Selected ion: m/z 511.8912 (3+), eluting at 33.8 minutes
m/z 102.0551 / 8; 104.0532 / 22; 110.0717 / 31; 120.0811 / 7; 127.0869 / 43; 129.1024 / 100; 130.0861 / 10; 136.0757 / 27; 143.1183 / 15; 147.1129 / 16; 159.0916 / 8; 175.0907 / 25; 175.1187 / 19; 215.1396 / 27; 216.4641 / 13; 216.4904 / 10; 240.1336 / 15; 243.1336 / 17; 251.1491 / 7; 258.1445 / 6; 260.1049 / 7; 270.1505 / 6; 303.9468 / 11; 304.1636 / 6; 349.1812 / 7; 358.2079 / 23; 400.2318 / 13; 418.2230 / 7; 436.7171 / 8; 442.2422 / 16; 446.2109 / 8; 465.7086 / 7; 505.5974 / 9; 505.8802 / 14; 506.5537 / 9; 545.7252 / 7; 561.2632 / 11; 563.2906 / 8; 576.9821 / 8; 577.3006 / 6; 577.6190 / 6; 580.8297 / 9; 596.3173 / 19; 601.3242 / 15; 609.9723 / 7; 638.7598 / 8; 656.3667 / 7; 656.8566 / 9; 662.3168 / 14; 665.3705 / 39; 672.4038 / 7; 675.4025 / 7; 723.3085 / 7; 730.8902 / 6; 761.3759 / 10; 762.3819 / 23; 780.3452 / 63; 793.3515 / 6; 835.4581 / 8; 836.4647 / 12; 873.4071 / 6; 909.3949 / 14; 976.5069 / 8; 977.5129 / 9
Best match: EKWC[+57.0215]HMTQEER (confident)
Modified residues: carbamidomethylation on C4; Chemical formula: C63H96N20O21S2; Calculated monoisotopic mass: 1532.6500 Da; Explained intensity: 20%; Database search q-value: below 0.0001; Observed mass: 1532.652 Da; Order not shown by the fragments: E1-K2, Q8-E9
Ion assignments:
175.1187,y1
304.1636,y2
561.2632,y4
662.3168,y5
793.3515,y6
465.7086,y7^2
545.7252,y8^2
638.7598,y9^2
258.1445,b2
240.1336,b2-H2O
723.3085,b5-H2O
102.0551,a1
505.8802,p-H2O^3
104.0532,imm M
110.0717,imm H
159.0916,imm W

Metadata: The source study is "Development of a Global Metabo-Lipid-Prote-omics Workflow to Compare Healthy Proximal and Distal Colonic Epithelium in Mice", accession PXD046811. Source organism: Mus musculus. Experimental condition: genotype: wild type; health: healthy. The digesting enzyme was trypsin. The measurements used Q Exactive HF-X as the mass spectrometer and HCD for fragmentation.